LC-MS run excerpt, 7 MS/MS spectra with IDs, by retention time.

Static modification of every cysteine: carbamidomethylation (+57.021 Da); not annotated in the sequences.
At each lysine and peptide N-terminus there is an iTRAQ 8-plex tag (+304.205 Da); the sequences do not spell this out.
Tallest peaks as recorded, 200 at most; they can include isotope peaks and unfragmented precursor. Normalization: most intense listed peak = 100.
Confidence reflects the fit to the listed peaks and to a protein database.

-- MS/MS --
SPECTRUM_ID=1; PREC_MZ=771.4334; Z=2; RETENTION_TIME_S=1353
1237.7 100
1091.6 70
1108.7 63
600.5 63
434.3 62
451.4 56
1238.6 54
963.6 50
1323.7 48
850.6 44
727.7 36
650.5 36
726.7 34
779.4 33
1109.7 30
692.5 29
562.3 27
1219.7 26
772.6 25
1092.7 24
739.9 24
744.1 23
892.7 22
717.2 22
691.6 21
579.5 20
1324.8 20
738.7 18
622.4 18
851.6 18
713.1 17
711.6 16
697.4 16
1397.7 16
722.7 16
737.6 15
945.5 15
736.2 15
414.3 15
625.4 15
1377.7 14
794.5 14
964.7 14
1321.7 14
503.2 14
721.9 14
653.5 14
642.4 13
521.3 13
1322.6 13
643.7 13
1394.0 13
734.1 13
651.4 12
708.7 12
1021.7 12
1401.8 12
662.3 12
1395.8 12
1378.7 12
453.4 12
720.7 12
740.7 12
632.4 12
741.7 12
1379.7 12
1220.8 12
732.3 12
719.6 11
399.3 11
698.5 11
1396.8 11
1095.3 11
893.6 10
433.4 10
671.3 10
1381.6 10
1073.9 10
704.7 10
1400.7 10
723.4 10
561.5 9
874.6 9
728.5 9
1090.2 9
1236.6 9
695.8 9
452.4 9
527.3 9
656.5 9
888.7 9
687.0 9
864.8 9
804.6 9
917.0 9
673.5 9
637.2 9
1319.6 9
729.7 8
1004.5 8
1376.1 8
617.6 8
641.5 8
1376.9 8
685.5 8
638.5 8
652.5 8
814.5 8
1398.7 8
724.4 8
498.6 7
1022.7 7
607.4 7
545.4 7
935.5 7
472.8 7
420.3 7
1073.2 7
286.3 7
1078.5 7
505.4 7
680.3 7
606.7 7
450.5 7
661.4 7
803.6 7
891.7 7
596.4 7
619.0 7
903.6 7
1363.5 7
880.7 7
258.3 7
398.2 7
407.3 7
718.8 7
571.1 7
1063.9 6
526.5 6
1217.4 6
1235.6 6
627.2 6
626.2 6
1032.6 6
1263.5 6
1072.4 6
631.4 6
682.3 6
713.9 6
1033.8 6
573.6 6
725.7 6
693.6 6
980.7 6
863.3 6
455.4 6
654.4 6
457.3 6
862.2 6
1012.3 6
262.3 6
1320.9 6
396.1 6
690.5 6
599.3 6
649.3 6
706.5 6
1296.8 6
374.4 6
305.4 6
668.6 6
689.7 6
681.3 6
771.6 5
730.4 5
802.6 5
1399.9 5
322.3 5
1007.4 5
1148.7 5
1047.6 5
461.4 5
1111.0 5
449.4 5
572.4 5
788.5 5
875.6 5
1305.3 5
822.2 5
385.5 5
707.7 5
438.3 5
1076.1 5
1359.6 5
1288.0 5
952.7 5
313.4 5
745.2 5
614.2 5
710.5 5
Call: ESEEALQK - 99%
Bond coverage: 7 of 7 | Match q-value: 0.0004 | Precursor neutral mass: 1540.852 Da
Assigned peaks: 433.4 [y1-H2O], 434.3 [b1], 451.4 [y1], 452.4 [y1 iso1], 521.3 [b2], 579.5 [y2], 622.4 [a3], 632.4 [b3-H2O], 650.5 [b3], 651.4 [b3 iso1], 692.5 [y3], 693.6 [y3 iso1], 779.4 [b4], 850.6 [b5], 851.6 [b5 iso1], 874.6 [y5-H2O], 892.7 [y5], 893.6 [y5 iso1], 945.5 [b6-H2O], 963.6 [b6], 964.7 [b6 iso1], 1021.7 [y6], 1022.7 [y6 iso1], 1091.6 [b7], 1092.7 [b7 iso1], 1108.7 [y7], 1109.7 [y7 iso1]

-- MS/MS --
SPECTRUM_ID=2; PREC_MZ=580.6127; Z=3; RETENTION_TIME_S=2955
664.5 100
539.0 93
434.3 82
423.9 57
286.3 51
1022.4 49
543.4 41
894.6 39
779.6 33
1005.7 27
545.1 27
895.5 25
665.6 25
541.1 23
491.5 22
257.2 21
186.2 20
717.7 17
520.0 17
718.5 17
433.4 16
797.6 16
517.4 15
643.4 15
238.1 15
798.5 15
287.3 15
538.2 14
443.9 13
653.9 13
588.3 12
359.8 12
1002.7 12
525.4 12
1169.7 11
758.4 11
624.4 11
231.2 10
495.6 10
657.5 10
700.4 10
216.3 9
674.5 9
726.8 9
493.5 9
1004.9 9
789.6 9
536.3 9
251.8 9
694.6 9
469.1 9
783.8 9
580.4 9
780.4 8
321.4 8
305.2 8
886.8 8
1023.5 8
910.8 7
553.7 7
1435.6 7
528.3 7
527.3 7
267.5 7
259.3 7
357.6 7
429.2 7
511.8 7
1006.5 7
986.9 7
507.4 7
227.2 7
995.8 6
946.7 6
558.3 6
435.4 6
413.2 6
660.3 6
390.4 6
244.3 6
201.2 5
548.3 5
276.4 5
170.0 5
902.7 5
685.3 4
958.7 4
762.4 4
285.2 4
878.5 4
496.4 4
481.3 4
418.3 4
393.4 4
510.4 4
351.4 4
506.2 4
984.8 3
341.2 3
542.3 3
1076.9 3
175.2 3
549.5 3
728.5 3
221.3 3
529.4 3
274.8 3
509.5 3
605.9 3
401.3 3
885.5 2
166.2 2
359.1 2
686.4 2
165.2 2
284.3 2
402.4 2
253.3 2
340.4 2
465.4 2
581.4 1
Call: EHFQDDVFNER - 99%
Bond coverage: 9 of 10 | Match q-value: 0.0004 | Precursor neutral mass: 1738.816 Da
Assigned peaks: 175.2 [y1], 286.3 [b2++ or y2-H2O], 359.8 [b3++], 390.4 [y6++], 401.3 [y3-NH3], 418.3 [y3], 423.9 [b4++], 434.3 [b1], 435.4 [b1 iso1], 481.3 [b5++], 511.8 [y8++], 539.0 [b6++], 543.4 [a2], 548.3 [y4-NH3], 588.3 [b7++], 653.9 [y10++], 664.5 [y5], 665.6 [y5 iso1], 762.4 [y6-NH3], 779.6 [y6], 780.4 [y6 iso1], 783.8 [b10++], 894.6 [y7], 895.5 [y7 iso1], 1022.4 [y8], 1023.5 [y8 iso1], 1169.7 [y9]

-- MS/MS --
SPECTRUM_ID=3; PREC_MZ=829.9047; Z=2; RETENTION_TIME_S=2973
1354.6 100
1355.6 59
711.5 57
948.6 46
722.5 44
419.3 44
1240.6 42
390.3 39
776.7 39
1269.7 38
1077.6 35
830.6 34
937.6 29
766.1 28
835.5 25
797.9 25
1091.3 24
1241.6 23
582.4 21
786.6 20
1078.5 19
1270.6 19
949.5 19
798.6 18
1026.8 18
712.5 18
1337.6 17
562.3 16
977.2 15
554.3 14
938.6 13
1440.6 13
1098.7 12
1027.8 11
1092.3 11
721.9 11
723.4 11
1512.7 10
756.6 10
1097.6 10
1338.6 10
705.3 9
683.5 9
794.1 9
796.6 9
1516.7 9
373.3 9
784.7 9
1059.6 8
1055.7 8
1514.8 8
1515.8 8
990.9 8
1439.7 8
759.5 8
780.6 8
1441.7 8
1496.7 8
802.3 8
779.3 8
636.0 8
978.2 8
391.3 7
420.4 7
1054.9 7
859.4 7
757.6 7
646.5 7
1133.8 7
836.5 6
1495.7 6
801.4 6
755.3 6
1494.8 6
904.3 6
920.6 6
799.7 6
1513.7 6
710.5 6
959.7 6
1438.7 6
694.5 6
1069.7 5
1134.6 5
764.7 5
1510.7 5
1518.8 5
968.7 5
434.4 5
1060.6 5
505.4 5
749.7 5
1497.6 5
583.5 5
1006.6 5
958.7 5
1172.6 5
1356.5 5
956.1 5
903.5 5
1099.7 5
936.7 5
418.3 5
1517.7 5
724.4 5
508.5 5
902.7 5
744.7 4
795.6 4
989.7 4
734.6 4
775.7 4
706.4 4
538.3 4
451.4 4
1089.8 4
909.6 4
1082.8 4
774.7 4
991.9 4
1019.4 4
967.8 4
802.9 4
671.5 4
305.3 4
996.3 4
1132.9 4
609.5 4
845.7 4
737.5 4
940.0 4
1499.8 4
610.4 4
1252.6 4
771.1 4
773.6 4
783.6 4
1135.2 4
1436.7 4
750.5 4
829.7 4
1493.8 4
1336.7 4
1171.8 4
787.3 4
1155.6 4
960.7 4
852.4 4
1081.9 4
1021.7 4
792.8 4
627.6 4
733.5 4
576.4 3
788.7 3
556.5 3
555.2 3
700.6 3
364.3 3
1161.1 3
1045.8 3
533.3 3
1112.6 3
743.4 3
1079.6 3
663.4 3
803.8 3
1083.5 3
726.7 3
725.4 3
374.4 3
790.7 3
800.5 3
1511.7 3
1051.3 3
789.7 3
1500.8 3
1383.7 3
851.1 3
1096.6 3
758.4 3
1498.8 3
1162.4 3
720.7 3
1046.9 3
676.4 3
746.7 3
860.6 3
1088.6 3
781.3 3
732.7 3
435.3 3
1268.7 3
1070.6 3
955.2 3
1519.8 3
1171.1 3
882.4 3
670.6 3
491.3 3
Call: NYELLCGDNTR - 99%
Bond coverage: 9 of 10 | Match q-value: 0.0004 | Precursor neutral mass: 1657.795 Da
Assigned peaks: 373.3 [y3-NH3], 374.4 [y3-NH3 iso1], 390.3 [y3], 419.3 [b1], 420.4 [b1 iso1], 505.4 [y4], 554.3 [a2], 562.3 [y5], 582.4 [b2], 583.5 [b2 iso1], 683.5 [a3], 694.5 [b3-NH3], 705.3 [y6-NH3], 706.4 [y6-NH3 iso1], 711.5 [b3], 712.5 [b3 iso1], 722.5 [y6], 723.4 [y6 iso1], 796.6 [a4], 835.5 [y7], 836.5 [y7 iso1], 937.6 [b5], 938.6 [b5 iso1], 948.6 [y8], 949.5 [y8 iso1], 1077.6 [y9], 1078.5 [y9 iso1], 1097.6 [b6], 1240.6 [y10], 1241.6 [y10 iso1], 1269.7 [b8], 1270.6 [b8 iso1], 1383.7 [b9]

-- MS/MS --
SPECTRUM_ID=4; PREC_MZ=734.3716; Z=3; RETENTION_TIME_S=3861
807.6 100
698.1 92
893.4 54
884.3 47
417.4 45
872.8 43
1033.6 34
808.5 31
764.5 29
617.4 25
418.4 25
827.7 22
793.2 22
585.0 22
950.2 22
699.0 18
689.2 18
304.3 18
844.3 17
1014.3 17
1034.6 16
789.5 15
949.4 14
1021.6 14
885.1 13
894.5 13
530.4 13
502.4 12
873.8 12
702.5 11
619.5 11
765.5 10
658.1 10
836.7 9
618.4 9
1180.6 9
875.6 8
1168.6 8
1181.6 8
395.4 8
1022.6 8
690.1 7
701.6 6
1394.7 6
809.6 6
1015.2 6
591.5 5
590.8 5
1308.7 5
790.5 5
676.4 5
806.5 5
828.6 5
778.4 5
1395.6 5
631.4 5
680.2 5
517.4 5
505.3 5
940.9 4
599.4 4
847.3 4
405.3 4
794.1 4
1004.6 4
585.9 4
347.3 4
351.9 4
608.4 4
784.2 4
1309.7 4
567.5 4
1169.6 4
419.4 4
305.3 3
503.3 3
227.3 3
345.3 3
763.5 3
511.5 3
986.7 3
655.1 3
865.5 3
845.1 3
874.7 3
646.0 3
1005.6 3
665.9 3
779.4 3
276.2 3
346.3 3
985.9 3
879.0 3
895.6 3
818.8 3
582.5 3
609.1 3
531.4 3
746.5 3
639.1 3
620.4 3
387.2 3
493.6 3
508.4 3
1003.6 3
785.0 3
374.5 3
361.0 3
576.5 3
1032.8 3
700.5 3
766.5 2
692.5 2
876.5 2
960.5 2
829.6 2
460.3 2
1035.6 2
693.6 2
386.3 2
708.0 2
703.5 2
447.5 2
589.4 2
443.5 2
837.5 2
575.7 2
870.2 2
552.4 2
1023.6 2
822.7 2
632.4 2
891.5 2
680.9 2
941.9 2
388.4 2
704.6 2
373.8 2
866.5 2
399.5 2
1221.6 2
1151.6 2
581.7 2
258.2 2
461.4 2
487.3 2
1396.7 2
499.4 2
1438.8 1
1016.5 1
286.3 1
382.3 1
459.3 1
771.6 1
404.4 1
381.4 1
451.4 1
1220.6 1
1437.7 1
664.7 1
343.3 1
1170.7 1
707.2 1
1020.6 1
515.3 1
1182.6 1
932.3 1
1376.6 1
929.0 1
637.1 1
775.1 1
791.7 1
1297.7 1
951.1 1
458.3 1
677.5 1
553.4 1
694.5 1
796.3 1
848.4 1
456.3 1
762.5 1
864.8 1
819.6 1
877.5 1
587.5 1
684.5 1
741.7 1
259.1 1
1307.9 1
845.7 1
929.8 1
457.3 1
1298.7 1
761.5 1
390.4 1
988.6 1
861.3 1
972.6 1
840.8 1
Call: LSNTSPEFQEM[Oxidation]SLLER - 99%
Bond coverage: 12 of 15 | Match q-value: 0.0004 | Precursor neutral mass: 2200.093 Da
Assigned peaks: 304.3 [y2], 417.4 [y3], 502.4 [y8-H2O++], 505.3 [b2], 511.5 [y8++], 530.4 [y4], 531.4 [y4 iso1], 585.0 [y9++], 591.5 [a3], 599.4 [y5-H2O], 617.4 [y5], 618.4 [y5 iso1], 619.5 [b3], 620.4 [b3 iso1], 689.2 [y11-H2O++], 698.1 [y11++], 702.5 [b4-H2O], 746.5 [y6-H2O], 764.5 [y6], 765.5 [y6 iso1], 789.5 [b5-H2O], 793.2 [b11++], 807.6 [b5], 808.5 [b5 iso1], 827.7 [b12-H2O++], 836.7 [b12++], 884.3 [b13-H2O++], 893.4 [y7], 894.5 [y7 iso1], 949.4 [b14++], 1014.3 [b15++], 1021.6 [y8], 1022.6 [y8 iso1], 1033.6 [b7], 1034.6 [b7 iso1], 1168.6 [y9], 1169.6 [y9 iso1], 1180.6 [b8], 1181.6 [b8 iso1], 1308.7 [b9], 1309.7 [b9 iso1], 1394.7 [y11], 1395.6 [y11 iso1]

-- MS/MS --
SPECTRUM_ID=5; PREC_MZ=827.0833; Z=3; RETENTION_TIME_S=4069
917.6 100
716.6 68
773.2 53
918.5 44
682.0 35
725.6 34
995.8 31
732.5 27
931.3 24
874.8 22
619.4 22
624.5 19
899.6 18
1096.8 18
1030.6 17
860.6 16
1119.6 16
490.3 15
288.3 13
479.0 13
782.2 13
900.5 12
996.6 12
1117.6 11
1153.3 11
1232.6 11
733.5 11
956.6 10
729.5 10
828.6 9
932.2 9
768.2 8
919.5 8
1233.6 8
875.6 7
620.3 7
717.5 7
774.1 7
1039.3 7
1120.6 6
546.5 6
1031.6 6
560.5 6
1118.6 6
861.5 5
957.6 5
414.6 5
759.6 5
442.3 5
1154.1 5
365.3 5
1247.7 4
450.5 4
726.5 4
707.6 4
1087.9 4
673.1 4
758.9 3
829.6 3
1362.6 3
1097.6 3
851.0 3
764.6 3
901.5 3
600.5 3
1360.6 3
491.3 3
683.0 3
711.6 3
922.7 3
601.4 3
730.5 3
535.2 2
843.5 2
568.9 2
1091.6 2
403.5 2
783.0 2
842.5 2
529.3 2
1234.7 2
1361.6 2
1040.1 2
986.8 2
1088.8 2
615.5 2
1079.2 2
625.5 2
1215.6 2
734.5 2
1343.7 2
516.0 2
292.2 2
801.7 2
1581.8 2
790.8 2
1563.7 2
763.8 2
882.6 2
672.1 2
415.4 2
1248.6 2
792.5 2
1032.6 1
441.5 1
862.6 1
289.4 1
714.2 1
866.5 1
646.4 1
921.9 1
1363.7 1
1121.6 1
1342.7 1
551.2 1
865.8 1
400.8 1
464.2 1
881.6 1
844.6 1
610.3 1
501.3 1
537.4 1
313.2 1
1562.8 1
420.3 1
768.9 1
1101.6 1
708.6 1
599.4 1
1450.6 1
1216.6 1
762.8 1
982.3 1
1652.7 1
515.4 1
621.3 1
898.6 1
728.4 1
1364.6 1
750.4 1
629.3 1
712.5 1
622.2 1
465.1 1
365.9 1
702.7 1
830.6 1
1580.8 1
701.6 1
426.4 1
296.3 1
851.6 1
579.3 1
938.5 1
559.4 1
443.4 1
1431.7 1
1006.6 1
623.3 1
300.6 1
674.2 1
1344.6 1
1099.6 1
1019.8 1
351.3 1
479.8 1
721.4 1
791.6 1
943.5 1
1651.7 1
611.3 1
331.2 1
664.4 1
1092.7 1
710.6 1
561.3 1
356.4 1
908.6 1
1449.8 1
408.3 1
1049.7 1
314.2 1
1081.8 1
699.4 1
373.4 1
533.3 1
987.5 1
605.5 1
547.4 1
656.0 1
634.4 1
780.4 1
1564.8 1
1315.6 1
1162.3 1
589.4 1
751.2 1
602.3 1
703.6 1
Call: HSAEVAGYQDSIGQLESDLR - 99%
Bond coverage: 18 of 19 | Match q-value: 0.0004 | Precursor neutral mass: 2478.228 Da
Assigned peaks: 288.3 [y2], 365.3 [b4++], 442.3 [b1], 443.4 [b1 iso1], 479.0 [b7++], 490.3 [y4], 491.3 [y4 iso1], 529.3 [b2], 560.5 [b8++], 600.5 [b3], 619.4 [y5], 620.3 [y5 iso1], 624.5 [b9++], 682.0 [b10++], 716.6 [b11-H2O++], 725.6 [b11++], 729.5 [b4], 730.5 [b4 iso1], 732.5 [y6], 733.5 [y6 iso1], 773.2 [b12-H2O++], 782.2 [b12++], 842.5 [y7-H2O], 843.5 [y7-NH3], 844.6 [y7-NH3 iso1], 860.6 [y7], 861.5 [y7 iso1], 874.8 [b14++], 899.6 [b6], 917.6 [y8], 918.5 [y8 iso1], 931.3 [b15++], 956.6 [b7], 957.6 [b7 iso1], 995.8 [b16++], 1030.6 [y9], 1031.6 [y9 iso1], 1039.3 [b17++], 1091.6 [a8], 1096.8 [b18++], 1117.6 [y10], 1118.6 [y10 iso1], 1119.6 [b8], 1120.6 [b8 iso1], 1153.3 [b19++], 1232.6 [y11], 1233.6 [y11 iso1], 1247.7 [b9], 1248.6 [b9 iso1], 1360.6 [y12], 1361.6 [y12 iso1], 1362.6 [b10], 1363.7 [b10 iso1]

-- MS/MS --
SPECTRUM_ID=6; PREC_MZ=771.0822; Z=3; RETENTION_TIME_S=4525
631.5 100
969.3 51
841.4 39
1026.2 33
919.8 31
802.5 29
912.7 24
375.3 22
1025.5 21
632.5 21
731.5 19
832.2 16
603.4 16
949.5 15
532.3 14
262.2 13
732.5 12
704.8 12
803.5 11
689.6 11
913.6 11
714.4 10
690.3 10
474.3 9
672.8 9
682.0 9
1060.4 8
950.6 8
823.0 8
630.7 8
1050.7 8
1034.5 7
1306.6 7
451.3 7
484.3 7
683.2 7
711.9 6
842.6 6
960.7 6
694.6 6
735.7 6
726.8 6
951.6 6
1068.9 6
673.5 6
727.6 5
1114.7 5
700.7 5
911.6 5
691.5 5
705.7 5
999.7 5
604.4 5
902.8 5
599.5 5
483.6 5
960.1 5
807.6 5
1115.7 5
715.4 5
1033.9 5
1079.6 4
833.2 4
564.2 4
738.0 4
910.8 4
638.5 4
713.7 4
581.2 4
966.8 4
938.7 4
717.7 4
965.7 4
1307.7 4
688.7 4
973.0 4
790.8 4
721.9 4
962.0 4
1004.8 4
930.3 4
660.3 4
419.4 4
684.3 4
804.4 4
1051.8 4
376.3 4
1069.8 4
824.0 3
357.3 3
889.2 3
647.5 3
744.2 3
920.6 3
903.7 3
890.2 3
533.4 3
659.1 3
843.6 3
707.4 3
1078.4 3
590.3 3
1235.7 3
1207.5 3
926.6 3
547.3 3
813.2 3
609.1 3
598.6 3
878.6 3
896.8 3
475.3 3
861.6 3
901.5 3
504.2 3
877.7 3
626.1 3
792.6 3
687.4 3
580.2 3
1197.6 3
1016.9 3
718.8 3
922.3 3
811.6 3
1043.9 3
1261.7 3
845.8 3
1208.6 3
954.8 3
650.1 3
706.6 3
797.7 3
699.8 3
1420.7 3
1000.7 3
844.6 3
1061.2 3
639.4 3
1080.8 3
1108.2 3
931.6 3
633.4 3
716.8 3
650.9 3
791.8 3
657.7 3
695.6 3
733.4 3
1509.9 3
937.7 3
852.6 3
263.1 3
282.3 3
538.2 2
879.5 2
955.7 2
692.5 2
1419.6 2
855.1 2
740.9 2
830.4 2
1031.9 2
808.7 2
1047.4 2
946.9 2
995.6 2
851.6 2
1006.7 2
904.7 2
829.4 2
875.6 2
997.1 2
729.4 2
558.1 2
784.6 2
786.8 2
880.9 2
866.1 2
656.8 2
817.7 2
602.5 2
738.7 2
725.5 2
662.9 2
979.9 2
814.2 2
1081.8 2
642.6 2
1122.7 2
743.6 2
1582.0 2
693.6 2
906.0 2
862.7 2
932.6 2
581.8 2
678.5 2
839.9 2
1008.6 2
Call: NLVPLASDM[Oxidation]TFAQEVISR - 99%
Bond coverage: 13 of 17 | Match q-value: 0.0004 | Precursor neutral mass: 2310.225 Da
Assigned peaks: 262.2 [y2], 375.3 [y3], 376.3 [y3 iso1], 474.3 [y4], 532.3 [b2], 533.4 [b2 iso1], 603.4 [y5], 604.4 [y5 iso1], 631.5 [b3 or b9++], 682.0 [b10++], 714.4 [y6-NH3], 715.4 [y6-NH3 iso1], 731.5 [y6], 802.5 [y7], 803.5 [y7 iso1], 832.2 [y15-H2O++], 841.4 [y15++], 912.7 [b6], 913.6 [b6 iso1], 919.8 [b14++], 949.5 [y8], 950.6 [y8 iso1], 969.3 [b15++], 999.7 [b7], 1000.7 [b7 iso1], 1025.5 [b16++], 1050.7 [y9], 1051.8 [y9 iso1], 1114.7 [b8], 1115.7 [b8 iso1], 1197.6 [y10], 1261.7 [b9], 1509.9 [b11]

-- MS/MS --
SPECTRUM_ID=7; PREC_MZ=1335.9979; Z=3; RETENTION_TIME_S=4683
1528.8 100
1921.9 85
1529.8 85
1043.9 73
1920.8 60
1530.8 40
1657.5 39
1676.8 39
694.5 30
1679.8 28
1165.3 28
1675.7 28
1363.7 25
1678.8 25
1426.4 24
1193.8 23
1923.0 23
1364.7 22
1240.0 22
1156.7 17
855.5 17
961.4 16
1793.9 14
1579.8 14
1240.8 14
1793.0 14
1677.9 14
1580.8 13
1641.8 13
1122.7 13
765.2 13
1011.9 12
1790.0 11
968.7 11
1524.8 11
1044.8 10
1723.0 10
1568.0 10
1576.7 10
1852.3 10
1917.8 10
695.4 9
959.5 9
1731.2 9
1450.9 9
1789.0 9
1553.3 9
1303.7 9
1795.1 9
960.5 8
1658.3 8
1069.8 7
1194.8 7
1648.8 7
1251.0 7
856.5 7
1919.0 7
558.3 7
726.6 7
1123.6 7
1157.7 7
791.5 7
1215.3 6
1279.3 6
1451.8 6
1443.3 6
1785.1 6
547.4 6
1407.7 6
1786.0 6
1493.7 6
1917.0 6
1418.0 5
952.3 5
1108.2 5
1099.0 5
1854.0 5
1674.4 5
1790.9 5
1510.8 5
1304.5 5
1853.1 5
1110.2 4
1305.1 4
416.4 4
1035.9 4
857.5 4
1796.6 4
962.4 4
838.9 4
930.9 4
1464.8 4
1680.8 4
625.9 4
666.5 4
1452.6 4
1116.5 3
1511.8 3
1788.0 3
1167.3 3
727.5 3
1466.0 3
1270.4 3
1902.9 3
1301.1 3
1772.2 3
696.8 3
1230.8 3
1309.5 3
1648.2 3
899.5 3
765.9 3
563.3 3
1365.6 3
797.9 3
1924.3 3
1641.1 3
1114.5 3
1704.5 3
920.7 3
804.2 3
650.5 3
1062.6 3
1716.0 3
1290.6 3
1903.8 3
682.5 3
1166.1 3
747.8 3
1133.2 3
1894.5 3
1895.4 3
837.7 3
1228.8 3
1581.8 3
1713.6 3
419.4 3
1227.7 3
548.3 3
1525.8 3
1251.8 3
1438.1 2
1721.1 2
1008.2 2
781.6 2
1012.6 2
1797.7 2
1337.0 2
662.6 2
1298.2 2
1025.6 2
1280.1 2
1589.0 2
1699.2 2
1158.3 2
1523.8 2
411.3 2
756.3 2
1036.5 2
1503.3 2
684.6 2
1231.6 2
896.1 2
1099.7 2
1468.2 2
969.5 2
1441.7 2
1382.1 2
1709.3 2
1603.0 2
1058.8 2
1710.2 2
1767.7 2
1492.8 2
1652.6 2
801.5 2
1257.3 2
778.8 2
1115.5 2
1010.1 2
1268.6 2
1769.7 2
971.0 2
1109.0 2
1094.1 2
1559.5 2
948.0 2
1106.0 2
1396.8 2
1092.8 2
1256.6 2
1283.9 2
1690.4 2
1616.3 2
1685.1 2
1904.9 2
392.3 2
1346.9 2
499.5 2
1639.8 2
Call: NQFPPAYAGISEVNQPAELM[Oxidation]PQFSTIEYM[Oxidation]IQR - 99%
Bond coverage: 23 of 31 | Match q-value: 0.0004 | Precursor neutral mass: 4004.972 Da
Assigned peaks: 416.4 [y3], 547.4 [b2], 548.3 [b2 iso1], 563.3 [y4], 694.5 [b3], 695.4 [b3 iso1], 765.2 [y12++], 791.5 [b4], 855.5 [y6], 856.5 [y6 iso1], 959.5 [b6], 968.7 [y7], 969.5 [y7 iso1], 1043.9 [y17++], 1122.7 [b7], 1123.6 [b7 iso1], 1156.7 [y9], 1157.7 [y9 iso1], 1193.8 [b8], 1194.8 [b8 iso1], 1240.0 [b20++], 1303.7 [y10], 1304.5 [y10 iso1], 1363.7 [b10], 1364.7 [b10 iso1], 1450.9 [b11], 1451.8 [b11 iso1], 1528.8 [y12], 1529.8 [y12 iso1], 1576.7 [b26++], 1579.8 [b12], 1580.8 [b12 iso1], 1675.7 [y13], 1678.8 [b13], 1679.8 [b13 iso1], 1789.0 [y14], 1790.0 [y14 iso1], 1793.0 [b14], 1793.9 [b14 iso1], 1852.3 [b30++], 1917.8 [y15], 1919.0 [y15 iso1], 1920.8 [b15], 1921.9 [b15 iso1]

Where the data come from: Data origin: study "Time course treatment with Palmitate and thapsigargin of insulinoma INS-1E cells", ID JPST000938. Source organism: Rattus rattus. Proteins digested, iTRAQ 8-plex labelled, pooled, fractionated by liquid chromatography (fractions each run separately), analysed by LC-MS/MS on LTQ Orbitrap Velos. The sample: material: INS-1E insulinoma cells; strain: INS-1E. The peptides come from proteins digested with trypsin. Precursors were fragmented using CID; instrument: LTQ Orbitrap Velos. Fragment masses are of low resolution, good to about 0.5 m/z.